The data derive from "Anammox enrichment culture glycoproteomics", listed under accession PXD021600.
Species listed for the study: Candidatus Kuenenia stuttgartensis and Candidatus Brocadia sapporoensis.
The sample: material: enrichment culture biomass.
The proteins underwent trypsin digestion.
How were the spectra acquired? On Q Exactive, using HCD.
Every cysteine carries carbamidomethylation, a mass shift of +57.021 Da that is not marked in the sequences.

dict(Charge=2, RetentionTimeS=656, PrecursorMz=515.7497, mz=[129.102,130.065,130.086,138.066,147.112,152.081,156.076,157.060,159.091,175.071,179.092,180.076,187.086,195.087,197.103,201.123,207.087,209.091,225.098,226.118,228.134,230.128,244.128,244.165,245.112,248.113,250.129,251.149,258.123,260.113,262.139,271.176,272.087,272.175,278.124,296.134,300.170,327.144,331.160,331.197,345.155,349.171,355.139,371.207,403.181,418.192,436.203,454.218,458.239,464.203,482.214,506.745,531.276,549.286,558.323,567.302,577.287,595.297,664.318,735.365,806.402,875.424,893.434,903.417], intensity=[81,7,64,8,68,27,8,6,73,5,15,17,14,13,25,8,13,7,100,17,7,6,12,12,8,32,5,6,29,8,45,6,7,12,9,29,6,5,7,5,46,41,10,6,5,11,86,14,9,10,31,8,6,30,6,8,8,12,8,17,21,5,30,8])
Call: HSAWISSDK
Conf.: 99%
Formula: C45H67N13O15
Bond coverage: 8 of 8
Taxon: Kuenenia stuttgartiensis
Measured neutral mass: 1029.485 Da
Order not shown by the fragments: none
Ion assignments: 129.102 y1-H2O, 130.086 y1-NH3, 147.112 y1, 157.060 int SS-H2O, 159.091 imm W, 175.071 int SS, 197.103 a2, 201.123 int IS, 207.087 b2-H2O, 225.098 b2, 230.128 int AW-CO, 244.128 y2-H2O, 245.112 y2-NH3, 258.123 int AW, 262.139 y2, 272.175 int WI-CO, 278.124 b3-H2O, 296.134 b3, 300.170 int WI, 327.144 int SAW-H2O, 331.160 y3-H2O, 345.155 int SAW, 349.171 y3, 371.207 int AWI, 403.181 int ISSD, 418.192 y4-H2O, 436.203 y4, 454.218 a4, 458.239 int SAWI, 464.203 b4-H2O, 482.214 b4, 506.745 precursor-H2O^2+, 531.276 y5-H2O, 549.286 y5, 567.302 a5, 577.287 b5-H2O, 595.297 b5, 664.318 b6-H2O, 735.365 y6, 806.402 y7, 875.424 y8-H2O, 893.434 y8